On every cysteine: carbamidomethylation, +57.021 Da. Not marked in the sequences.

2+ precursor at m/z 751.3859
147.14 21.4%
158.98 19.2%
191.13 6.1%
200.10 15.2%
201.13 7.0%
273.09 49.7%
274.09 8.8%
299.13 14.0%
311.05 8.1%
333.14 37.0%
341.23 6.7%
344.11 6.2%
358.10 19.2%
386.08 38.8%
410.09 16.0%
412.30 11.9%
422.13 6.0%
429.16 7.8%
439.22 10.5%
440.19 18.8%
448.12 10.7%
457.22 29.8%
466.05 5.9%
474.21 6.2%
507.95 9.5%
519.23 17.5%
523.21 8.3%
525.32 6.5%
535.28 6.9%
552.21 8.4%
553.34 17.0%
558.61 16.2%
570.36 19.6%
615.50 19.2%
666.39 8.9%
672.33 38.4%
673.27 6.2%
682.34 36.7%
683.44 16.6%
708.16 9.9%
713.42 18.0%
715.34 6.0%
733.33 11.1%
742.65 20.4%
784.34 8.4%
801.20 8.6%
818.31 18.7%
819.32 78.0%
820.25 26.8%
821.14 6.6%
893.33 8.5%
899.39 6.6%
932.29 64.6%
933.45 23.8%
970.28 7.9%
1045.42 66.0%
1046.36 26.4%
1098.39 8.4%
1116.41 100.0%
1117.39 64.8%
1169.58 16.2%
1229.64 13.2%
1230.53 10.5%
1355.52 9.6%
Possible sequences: {"SANIALLHYADGEK": 0.99}
Precursor error: -0.0 ppm
Matched intensity: 78%
Cleavages seen: 12 of 13
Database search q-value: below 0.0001
Neutral mass: 1500.757 Da
Order not shown by the fragments: G12-E13
Ion assignments:
| m/z | ion |
|---|---|
| 1116.41 | y10+ |
| 819.32 | y7+ |
| 1045.42 | y9+ |
| 1117.39 | y10+ isotope |
| 932.29 | y8+ |
| 273.09 | b3+ |
| 386.08 | b4+ |
| 672.33 | y12++ |
| 333.14 | y3+ |
| 682.34 | y6+ |
| 457.22 | b5+ |
| 820.25 | y7+ isotope |
| 1046.36 | y9+ isotope |
| 933.45 | y8+ isotope |
| 147.14 | y1+ |
| 742.65 | precursor-H2O++ |
| 570.36 | b6+ |
| 358.10 | a4+ |
| 158.98 | b2+ |
| 615.50 | y11++ |
| 440.19 | b5-NH3+ |
| 519.23 | y5+ |
| 553.34 | b6-NH3+ |
| 1169.58 | b11+ |
| 410.09 | y7++ |
| 1229.64 | y11+ |
| 448.12 | y4+ |
| 1230.53 | y11+ isotope |
| 439.22 | b5-H2O+ |
| 708.16 | y13++ |
| 1355.52 | b13+ |
| 666.39 | b7-NH3+ |
| 552.21 | b6-H2O+ |
| 523.21 | y9++ |
| 429.16 | a5+ |

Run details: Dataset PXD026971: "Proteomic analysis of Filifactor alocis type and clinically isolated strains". Taxonomy: Filifactor alocis. The sample: material: cells; medium: fastidious anaerobe agar; time: 3 days; extract: tryptic digest (PreOmics iST). For digestion, trypsin was used. Which instrument and fragmentation? Orbitrap Fusion and HCD. Fragment tolerance: 0.5 m/z.